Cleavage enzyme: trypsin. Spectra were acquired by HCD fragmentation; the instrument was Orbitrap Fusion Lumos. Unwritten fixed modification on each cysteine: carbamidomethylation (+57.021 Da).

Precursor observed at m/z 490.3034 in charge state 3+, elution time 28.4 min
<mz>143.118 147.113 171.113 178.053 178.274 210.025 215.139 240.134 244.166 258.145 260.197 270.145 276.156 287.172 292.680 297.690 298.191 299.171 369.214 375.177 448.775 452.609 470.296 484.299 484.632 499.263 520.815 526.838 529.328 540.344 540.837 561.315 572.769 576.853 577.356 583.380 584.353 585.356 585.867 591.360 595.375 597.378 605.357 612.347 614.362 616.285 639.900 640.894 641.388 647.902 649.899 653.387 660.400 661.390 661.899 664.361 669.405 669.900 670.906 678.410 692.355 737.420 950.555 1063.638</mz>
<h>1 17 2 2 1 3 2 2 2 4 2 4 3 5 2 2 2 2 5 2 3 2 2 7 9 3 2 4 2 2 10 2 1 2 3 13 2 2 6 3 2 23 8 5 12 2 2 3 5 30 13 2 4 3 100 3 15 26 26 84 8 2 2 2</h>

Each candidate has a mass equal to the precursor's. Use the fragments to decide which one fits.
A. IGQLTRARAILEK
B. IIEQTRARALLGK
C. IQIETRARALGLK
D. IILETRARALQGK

Candidate A. Matching the b and y ions to the spectrum gives 14 for A, 4 for B, 6 for C and 3 for D.

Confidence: 99%
Peaks accounted for: 143.118 -> a2, 147.113 -> y1, 171.113 -> b2, 215.139 -> internal-LT, 258.145 -> y2-H2O, 276.156 -> y2, 299.171 -> b3, 448.775 -> b8²⁺, 452.609 -> y12³⁺, 470.296 -> y8-NH3²⁺, 484.299 -> b9²⁺, 484.632 -> precursor-NH3³⁺, 520.815 -> y9-NH3²⁺, 529.328 -> y9²⁺, 540.837 -> b10²⁺, 577.356 -> y10-NH3²⁺, 585.867 -> y10²⁺, 597.378 -> b11²⁺, 640.894 -> y11-H2O²⁺, 641.388 -> y11-NH3²⁺, 649.899 -> y11²⁺, 653.387 -> b12-NH3²⁺, 661.899 -> b12²⁺, 669.405 -> b6, 669.900 -> y12-NH3²⁺, 678.410 -> y12²⁺, 950.555 -> b9-NH3, 1063.638 -> b10-NH3